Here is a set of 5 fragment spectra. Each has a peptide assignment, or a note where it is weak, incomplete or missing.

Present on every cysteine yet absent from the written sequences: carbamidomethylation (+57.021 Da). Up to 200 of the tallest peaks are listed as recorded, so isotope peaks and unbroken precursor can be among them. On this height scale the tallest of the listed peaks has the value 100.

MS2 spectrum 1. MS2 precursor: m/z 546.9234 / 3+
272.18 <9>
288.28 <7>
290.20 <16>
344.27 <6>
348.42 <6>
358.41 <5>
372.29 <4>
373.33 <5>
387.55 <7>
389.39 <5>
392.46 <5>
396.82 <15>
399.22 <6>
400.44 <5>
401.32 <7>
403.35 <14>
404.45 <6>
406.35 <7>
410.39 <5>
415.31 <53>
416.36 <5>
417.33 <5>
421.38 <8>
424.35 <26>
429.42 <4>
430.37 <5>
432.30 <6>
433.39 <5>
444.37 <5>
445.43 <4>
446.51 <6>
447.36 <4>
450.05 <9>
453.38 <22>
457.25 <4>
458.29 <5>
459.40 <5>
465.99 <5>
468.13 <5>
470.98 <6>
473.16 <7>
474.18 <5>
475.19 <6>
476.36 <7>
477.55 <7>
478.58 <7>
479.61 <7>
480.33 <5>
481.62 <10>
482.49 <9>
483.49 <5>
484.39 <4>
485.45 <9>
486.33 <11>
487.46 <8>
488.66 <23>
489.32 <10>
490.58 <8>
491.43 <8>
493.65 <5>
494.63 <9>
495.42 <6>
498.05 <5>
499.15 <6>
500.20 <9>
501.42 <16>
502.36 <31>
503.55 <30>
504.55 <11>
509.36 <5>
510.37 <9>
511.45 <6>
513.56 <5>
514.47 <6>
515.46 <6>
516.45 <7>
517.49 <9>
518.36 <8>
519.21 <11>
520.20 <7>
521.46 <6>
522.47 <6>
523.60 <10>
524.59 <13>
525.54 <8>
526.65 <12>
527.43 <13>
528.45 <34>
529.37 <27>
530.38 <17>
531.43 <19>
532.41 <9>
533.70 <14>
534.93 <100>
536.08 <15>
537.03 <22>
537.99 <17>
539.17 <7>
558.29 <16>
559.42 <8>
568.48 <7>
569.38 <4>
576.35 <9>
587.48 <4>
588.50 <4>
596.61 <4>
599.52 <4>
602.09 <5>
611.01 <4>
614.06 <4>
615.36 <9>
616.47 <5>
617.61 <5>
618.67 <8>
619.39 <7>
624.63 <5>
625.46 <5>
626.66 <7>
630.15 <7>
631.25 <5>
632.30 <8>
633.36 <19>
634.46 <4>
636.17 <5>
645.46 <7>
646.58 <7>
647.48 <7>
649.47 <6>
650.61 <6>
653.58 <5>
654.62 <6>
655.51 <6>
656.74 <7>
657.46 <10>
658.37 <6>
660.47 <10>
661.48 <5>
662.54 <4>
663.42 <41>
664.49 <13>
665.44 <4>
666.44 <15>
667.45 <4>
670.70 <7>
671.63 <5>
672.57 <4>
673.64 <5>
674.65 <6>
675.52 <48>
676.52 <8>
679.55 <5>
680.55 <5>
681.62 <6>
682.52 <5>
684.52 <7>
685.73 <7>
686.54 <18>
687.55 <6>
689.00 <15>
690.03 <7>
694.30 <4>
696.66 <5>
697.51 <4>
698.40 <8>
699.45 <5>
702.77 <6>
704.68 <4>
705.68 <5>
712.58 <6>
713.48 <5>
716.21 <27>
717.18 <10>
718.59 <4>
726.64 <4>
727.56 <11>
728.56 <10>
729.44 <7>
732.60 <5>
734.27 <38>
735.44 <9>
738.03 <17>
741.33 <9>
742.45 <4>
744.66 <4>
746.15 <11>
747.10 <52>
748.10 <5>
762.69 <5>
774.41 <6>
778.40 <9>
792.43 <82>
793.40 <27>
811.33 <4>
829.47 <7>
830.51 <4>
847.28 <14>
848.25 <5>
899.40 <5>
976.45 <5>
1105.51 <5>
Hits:
1) ECTLETLEEMLE(me)K (prob. 0.85)
Observed mass: 1637.748 Da
Residues whose order the peaks leave open: E1-E5, L11-E12
Fragment ions:
272.18,y2-H2O+ or b2-H2O+
290.20,y2+ or b2+
396.82,y6++
403.35,y3+
404.45,y3+ M+1
415.31,b7-H2O++
424.35,b7++
453.38,y7++
486.33,b4-H2O+
615.36,b5-H2O+
616.47,b5-H2O+ M+1
633.36,b5+
634.46,b5+ M+1
663.42,y5+
664.49,y5+ M+1
675.52,y11++ or b11++
734.27,b6+
735.44,b6+ M+1
747.10,b12++
792.43,y6+
793.40,y6+ M+1
976.45,b8+
1105.51,b9+

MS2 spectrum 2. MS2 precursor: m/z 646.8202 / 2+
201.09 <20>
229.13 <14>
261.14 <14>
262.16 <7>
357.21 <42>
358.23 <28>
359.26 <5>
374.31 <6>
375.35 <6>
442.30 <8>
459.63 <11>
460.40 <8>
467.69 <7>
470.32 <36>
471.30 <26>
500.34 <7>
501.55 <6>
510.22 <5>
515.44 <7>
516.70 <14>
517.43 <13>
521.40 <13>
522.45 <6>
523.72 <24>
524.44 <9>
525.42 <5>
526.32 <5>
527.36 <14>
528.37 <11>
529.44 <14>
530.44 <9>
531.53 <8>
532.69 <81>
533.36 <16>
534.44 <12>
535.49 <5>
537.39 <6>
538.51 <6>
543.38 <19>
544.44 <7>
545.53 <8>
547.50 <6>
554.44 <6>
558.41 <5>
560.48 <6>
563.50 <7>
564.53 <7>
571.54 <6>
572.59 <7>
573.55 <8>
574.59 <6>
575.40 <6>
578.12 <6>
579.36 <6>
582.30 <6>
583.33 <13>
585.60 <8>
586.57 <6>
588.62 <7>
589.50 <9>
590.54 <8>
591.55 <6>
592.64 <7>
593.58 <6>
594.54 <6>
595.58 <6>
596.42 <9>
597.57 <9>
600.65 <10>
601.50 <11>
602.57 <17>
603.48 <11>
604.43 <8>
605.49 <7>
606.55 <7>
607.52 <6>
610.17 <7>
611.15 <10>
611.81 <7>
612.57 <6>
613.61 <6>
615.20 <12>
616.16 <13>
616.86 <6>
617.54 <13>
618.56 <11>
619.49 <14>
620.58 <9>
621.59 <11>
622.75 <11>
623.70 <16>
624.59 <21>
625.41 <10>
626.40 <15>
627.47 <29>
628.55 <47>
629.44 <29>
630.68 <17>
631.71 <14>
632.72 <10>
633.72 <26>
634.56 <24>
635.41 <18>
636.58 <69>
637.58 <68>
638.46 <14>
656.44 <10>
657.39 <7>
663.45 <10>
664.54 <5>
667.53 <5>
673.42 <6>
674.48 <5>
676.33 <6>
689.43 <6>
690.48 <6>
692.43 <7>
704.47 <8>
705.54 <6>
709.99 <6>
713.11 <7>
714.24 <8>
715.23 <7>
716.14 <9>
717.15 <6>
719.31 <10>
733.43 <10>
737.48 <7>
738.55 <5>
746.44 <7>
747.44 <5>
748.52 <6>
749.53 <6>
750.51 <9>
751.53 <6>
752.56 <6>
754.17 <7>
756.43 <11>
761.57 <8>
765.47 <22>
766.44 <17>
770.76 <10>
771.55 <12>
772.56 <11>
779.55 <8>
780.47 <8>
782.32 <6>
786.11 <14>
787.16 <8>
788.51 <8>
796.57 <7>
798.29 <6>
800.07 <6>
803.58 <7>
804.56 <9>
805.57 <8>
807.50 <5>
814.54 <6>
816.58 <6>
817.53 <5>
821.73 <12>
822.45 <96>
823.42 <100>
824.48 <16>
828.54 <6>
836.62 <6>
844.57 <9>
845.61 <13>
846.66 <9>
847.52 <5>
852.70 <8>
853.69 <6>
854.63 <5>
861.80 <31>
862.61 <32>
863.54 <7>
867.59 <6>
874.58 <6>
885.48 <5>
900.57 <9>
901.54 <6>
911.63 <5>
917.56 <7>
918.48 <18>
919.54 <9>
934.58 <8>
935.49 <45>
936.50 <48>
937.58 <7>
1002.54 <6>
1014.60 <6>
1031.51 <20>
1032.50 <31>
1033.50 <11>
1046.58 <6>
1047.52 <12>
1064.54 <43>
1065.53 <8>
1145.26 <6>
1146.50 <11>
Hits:
1) DIQLGEDFIN(deam)K (prob. 0.40)
2) DIQ(deam)LGEDFINK (prob. 0.35)
These differ only in where the modification sits.
Observed mass: 1291.626 Da
Fragment ions for the first candidate:
201.09,a2+
229.13,b2+
357.21,b3+
375.35,y3+
442.30,a4+
470.32,b4+
527.36,b5+
532.69,y9++
589.50,y10++
656.44,b6+
766.44,y6+
823.42,y7+
824.48,y7+ M+1
918.48,b8+
919.54,b8+ M+1
936.50,y8+
937.58,y8+ M+1
1031.51,b9+
1046.58,y9-H2O+
1047.52,y9-NH3+
1064.54,y9+
1065.53,y9+ M+1
1146.50,b10+

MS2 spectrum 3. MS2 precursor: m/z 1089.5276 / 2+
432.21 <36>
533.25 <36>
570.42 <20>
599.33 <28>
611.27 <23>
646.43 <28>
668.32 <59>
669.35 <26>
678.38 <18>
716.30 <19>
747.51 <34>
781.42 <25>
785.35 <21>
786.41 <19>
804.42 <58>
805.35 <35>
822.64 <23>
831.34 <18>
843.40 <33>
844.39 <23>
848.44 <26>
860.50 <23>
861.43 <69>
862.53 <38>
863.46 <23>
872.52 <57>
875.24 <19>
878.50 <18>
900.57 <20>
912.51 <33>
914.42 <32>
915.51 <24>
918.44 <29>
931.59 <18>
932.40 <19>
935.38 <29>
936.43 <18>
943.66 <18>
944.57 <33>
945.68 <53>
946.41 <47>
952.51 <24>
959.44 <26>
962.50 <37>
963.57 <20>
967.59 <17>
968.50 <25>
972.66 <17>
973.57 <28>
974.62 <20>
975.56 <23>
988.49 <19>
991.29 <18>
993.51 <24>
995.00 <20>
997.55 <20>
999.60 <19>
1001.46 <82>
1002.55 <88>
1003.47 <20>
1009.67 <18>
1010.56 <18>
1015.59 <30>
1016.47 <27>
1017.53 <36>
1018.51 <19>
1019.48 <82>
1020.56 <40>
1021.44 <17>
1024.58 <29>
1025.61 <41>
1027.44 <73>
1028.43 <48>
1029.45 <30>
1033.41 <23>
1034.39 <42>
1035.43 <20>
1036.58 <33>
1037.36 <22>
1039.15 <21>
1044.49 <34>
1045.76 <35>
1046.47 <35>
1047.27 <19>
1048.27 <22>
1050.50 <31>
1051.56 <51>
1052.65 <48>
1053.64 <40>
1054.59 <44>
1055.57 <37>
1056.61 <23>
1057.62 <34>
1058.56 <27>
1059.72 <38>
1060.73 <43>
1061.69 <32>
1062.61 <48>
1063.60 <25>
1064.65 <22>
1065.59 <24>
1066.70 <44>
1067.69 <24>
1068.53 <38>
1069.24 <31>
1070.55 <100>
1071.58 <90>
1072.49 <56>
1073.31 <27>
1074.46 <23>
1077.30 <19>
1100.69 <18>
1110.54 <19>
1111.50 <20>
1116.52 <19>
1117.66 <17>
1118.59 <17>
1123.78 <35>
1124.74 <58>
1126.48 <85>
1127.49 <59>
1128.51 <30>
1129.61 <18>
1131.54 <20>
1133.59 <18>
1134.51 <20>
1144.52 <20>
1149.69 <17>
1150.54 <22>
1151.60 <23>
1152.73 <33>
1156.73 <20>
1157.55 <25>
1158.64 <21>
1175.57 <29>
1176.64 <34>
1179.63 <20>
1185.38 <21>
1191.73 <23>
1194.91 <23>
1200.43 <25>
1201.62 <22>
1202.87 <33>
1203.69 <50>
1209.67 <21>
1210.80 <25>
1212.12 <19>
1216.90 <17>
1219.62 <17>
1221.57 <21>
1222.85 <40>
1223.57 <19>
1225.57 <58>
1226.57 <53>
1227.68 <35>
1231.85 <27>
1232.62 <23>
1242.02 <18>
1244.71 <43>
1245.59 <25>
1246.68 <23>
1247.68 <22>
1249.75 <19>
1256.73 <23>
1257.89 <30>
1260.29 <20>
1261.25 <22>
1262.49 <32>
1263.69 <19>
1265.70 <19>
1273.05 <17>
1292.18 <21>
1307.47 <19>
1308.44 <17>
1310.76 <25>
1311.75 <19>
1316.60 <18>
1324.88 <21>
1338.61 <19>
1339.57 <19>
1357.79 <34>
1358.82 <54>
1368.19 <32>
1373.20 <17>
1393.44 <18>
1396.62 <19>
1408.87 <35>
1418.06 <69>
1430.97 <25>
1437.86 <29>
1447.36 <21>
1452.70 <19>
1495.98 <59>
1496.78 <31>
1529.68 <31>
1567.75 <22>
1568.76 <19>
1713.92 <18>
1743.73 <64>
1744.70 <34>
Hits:
1) GANFGYDNLVVDMLGFSVMK selected as M+1 (prob. 0.75)
Observed mass: 2177.041 Da (M+1 peak)
Fragment ions:
611.27,y5+
668.32,y6+
669.35,y6+ M+1
781.42,y7+
912.51,y8+
935.38,b9-NH3+
936.43,b9-NH3+ M+1
952.51,b9+
1027.44,y9+
1028.43,y9+ M+1
1033.41,b10-H2O+
1126.48,y10+
1127.49,y10+ M+1
1150.54,b11+
1225.57,y11+
1226.57,y11+ M+1
1338.61,y12+
1339.57,y12+ M+1
1396.62,b13+
1452.70,y13+
1567.75,y14+
1568.76,y14+ M+1

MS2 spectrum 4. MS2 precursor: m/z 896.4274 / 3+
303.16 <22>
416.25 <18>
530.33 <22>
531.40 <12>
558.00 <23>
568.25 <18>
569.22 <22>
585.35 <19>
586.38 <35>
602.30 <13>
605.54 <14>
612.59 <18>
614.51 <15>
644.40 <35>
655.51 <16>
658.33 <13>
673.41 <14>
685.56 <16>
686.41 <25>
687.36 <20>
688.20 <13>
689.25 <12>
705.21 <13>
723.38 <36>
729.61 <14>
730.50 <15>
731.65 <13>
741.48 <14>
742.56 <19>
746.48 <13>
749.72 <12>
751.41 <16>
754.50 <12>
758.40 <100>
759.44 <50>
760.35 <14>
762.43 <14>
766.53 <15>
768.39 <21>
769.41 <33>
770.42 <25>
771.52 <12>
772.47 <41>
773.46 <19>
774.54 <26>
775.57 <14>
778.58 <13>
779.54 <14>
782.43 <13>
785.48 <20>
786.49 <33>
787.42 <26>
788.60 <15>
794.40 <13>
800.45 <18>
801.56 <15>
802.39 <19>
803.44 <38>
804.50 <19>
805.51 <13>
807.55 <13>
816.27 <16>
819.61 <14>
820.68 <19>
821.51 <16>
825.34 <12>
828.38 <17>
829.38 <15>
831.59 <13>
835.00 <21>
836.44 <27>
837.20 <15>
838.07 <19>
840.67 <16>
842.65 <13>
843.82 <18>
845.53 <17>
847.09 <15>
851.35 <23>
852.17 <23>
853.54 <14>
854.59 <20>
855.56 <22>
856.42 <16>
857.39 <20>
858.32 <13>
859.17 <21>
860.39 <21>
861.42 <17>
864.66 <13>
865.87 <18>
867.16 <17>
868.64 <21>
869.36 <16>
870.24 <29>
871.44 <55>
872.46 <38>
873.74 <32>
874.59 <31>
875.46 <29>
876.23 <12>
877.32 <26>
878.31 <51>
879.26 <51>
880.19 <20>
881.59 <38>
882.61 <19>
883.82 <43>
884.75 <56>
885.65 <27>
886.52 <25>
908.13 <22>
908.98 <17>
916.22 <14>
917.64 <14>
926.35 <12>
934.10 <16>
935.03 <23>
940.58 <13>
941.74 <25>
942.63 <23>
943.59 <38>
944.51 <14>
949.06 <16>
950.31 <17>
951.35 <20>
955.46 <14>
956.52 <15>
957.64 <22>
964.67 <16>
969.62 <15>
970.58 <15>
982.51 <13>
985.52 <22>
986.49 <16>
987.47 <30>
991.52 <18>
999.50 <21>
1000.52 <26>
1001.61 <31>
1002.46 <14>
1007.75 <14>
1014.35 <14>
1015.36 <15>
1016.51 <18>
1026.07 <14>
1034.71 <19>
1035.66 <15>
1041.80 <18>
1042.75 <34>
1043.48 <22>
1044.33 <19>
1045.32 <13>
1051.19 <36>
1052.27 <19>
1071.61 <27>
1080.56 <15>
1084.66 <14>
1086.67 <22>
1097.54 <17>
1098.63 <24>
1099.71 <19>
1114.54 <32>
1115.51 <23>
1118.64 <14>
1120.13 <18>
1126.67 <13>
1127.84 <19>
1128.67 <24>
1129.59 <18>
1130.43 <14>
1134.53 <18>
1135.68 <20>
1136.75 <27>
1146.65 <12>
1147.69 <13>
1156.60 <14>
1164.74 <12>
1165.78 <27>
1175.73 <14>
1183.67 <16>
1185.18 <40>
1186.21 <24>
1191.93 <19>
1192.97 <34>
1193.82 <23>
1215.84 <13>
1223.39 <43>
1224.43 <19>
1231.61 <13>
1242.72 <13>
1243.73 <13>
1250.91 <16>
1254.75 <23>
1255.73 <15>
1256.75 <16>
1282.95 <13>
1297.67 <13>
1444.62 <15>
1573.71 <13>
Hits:
1) WVSLMRM(ox)HGGAQ(deam)AEMIASAPEEIR (prob. 0.25)
2) WVSLM(ox)RMHGGAQ(deam)AEMIASAPEEIR (prob. 0.25)
3) W(ox)VSLMRMHGGAQ(deam)AEMIASAPEEIR (prob. 0.25)
4) WVSLMRM(ox)HGGAQAEMIASAPEEIR selected as M+1 (prob. 0.15)
Observed mass: 2686.260 Da
Fragment ions for the first candidate:
586.38,b10++
686.41,b12++
723.38,y13++
772.47,y21+++
786.49,b14++
884.75,y17++
985.52,y9+
986.49,y9+ M+1
987.47,b18++
1071.61,b20++
1114.54,b9+
1115.51,b9+ M+1
1573.71,y15+

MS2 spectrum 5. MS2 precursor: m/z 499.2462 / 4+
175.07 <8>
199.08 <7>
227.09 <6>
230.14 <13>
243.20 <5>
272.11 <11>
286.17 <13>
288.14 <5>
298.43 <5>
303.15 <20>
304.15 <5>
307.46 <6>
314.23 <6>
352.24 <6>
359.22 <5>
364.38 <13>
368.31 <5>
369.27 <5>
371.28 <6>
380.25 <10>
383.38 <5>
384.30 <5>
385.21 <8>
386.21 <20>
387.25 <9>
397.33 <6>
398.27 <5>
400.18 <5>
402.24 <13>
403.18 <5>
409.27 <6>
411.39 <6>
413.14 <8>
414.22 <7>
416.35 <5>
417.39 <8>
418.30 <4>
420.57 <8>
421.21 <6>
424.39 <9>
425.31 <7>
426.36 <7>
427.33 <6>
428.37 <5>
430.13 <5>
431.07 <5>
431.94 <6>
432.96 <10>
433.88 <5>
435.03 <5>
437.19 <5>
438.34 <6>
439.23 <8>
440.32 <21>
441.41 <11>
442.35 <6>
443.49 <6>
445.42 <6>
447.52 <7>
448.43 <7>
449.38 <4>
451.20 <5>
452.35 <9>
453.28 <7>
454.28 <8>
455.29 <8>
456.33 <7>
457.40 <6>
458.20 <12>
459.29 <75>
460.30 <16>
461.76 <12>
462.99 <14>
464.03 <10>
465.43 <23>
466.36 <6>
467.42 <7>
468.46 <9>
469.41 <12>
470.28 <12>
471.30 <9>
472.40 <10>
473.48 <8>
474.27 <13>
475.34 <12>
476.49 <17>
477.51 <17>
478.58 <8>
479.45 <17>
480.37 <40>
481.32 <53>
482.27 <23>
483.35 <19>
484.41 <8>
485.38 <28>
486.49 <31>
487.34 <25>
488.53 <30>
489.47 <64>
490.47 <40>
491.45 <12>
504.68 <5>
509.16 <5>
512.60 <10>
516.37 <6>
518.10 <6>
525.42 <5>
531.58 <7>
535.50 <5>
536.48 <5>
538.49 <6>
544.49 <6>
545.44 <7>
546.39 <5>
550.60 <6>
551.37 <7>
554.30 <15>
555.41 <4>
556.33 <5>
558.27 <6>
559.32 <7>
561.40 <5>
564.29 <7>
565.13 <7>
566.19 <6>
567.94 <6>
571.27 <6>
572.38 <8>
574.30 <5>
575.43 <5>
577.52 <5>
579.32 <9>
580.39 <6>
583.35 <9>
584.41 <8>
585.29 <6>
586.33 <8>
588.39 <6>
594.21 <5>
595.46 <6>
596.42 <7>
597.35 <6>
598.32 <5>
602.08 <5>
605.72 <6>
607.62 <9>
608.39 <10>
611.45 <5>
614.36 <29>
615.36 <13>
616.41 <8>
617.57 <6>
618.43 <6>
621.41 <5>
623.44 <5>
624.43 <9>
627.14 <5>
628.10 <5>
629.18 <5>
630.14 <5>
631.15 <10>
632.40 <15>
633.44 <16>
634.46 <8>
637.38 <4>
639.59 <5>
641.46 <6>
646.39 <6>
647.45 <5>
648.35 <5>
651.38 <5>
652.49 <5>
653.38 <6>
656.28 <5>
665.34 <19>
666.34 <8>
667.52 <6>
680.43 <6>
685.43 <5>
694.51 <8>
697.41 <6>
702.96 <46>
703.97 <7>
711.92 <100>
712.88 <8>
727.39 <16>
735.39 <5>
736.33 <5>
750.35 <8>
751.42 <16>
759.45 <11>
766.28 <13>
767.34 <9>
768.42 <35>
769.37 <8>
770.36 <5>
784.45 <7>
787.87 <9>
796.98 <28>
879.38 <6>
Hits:
1) HIEIN(deam)GDNLHDYLGVQR (prob. 0.85)
2) HIEINGDN(deam)LHDYLGVQR (prob. 0.10)
These differ only in where the modification sits.
Observed mass: 1992.956 Da
Residues whose order the peaks leave open: H1-E3, G6-D11
Fragment ions for the first candidate:
175.07,y1+
303.15,y2+
380.25,b3+
402.24,y3+
459.29,y4+
460.30,y4+ M+1
572.38,y5+
608.39,b5+
665.34,b6+ or y11++
702.96,b12-H2O++
711.92,b12++
735.39,y6+
751.42,y13++
768.42,b13++
796.98,b14++

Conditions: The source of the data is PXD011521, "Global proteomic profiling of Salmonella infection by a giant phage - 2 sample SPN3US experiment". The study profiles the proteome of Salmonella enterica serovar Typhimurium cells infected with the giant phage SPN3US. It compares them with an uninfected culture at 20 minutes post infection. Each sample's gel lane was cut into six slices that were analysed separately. Peptides were produced with trypsin as the protease. Instrument | LTQ Orbitrap Velos. The fragment scans are low resolution (about ±0.5 m/z).